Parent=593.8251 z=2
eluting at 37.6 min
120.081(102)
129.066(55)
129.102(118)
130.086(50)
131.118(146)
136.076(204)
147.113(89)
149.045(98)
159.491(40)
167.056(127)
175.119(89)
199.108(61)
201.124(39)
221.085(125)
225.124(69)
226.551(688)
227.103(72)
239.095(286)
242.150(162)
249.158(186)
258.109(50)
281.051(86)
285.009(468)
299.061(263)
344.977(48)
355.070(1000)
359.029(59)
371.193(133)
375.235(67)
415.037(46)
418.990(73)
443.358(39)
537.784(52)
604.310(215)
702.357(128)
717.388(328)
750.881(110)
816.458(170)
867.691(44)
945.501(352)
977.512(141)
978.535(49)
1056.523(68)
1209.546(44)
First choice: LQEVLGGDTVR (confident)
Modifications: none; Molecular formula: C50H87N15O18; Precursor mass error: +0.2 ppm; Share of listed intensity explained: 24%; Protein: Tyrosine--tRNA ligase (FOMPIDRAFT_1151043, S8DYX0); Neutral mass: 1185.636 Da; Residues the ladder does not order: L1-Q2, G6-D8, T9-V10
Peak identities: y(9)+ 945.501 | y(7)+ 717.388 | y(6)+ 604.310 | y(8)+ 816.458 | b(2)+ 242.150 | b(3)+ 371.193 | y(1)+ 175.119 | b(2)-NH3+ 225.124 | y(10)-NH3+ 1056.523 | y(3)+ 375.235

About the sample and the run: The sample was prepared from Fomitopsis pinicola. The digestion used trypsin. These spectra were measured on Orbitrap Exploris 480.